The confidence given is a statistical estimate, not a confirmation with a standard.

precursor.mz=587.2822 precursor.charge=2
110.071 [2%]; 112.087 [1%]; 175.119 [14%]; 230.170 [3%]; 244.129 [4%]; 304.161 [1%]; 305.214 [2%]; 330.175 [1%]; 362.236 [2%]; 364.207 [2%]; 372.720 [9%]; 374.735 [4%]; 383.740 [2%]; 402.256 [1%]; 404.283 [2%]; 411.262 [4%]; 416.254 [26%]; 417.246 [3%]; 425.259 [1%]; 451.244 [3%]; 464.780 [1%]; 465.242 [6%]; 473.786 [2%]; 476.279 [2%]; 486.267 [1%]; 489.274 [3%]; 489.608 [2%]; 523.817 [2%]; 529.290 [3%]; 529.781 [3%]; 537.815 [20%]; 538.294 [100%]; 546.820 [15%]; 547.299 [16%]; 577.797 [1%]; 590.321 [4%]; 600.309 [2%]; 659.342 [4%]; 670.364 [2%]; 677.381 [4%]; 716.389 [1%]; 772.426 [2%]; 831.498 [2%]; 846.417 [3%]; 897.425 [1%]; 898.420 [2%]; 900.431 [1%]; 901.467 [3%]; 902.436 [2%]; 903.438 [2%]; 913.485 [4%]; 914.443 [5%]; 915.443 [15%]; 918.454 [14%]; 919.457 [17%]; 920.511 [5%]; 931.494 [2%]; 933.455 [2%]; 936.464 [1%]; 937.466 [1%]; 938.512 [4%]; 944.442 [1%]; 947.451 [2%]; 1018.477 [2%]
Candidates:
- (tmtpro)-GNNS(ph)LER	fair, 80%
Measured neutral mass: 1172.550 Da
Peak labels:
112.087	imm R-NH3
175.119	y1
304.161	y2
305.214	cleaved tag
362.236	b1
417.246	y3
476.279	b2
486.267	y4-H3PO4
538.294	precursor-H3PO4++
590.321	b3
600.309	y5-H3PO4
659.342	b4-H3PO4
772.426	b5-H3PO4
901.467	b6-H3PO4

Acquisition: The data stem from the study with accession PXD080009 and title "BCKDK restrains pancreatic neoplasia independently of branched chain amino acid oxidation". In terms of species, the sample is from Mus musculus. Sample conditions: material: pancreas tissue; extract: phosphopeptide enrichment (Fe-NTA). Proteolysis: trypsin. Spectra were acquired by HCD fragmentation; the instrument was Orbitrap Fusion Lumos.